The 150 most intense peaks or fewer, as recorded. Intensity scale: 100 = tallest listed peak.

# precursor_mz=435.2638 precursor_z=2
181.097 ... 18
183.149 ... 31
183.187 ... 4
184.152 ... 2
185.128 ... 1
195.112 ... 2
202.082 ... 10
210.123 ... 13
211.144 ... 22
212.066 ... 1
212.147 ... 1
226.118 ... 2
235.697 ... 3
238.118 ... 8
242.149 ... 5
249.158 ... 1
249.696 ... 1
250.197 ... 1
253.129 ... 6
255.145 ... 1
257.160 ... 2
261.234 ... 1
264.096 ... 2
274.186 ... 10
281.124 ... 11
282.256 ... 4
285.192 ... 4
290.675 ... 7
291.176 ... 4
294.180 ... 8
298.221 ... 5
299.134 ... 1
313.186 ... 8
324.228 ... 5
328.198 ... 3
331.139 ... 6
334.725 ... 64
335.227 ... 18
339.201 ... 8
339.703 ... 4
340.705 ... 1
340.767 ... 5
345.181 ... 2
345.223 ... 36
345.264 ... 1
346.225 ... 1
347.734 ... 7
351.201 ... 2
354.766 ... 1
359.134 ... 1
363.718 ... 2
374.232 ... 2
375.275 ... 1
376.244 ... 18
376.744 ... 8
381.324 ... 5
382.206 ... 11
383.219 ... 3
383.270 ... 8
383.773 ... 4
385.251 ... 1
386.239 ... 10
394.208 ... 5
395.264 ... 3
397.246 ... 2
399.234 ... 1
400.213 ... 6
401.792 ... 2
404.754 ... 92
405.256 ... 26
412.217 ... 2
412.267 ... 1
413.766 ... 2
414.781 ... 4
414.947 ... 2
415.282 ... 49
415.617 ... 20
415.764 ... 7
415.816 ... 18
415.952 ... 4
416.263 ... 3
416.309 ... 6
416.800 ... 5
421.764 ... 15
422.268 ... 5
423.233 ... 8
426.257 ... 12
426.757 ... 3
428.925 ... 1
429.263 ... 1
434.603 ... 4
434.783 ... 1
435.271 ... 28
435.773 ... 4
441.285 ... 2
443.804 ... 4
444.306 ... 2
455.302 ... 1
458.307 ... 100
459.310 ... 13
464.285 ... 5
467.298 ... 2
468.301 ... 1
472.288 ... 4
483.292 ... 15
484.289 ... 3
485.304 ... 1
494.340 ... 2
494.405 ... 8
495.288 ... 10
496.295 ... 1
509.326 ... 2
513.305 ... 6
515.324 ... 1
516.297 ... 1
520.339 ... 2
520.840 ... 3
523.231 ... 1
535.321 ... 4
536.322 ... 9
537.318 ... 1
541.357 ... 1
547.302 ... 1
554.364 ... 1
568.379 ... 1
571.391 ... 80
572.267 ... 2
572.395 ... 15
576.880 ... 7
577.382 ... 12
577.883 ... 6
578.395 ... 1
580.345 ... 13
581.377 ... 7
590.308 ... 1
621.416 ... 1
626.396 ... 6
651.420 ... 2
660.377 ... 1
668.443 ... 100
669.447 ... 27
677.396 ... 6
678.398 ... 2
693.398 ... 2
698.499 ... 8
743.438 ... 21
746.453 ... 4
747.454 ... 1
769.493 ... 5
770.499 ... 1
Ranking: {"(carb)-GTPLLAVR": "confident"}
PTMs: carbamylation on the N-terminus
From protein: Immunity-related GTPase family Q protein (IRGQ, Q8WZA9)
Location: 107-114
Precursor neutral mass: 868.513 Da
Residues the ladder does not order: V7-R8
Fragment ions: 668.44 = y6, 458.31 = y4, 571.39 = y5, 334.73 = y6++, 345.22 = y3, 183.15 = internal PL-CO, 669.45 = y6 M+1, 211.14 = internal PL, 376.24 = y7-H2O++, 335.23 = y6++ M+1, 572.40 = y5 M+1, 459.31 = y4 M+1, 426.26 = parent-H2O++, 281.12 = b3-H2O, 202.08 = b2, 274.19 = y2, 376.74 = y7-H2O++ M+1, 677.40 = b7-H2O, 394.21 = b4-H2O, 324.23 = internal PLL, 769.49 = y7, 395.26 = internal PLLA, 426.76 = parent-H2O++ M+1, 328.20 = y3-NH3, 257.16 = y2-NH3, 184.15 = internal PL-CO M+1, 412.22 = b4, 678.40 = b7-H2O M+1, 441.29 = y4-NH3, 651.42 = y6-NH3, 770.50 = y7 M+1, 185.13 = internal LA, 299.13 = b3, 385.25 = y7++, 346.23 = y3 M+1, 554.36 = y5-NH3, 212.15 = internal PL M+1

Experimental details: The biological material was derived from Homo sapiens. Proteins were cut into peptides with trypsin. Fragmentation mode: HCD.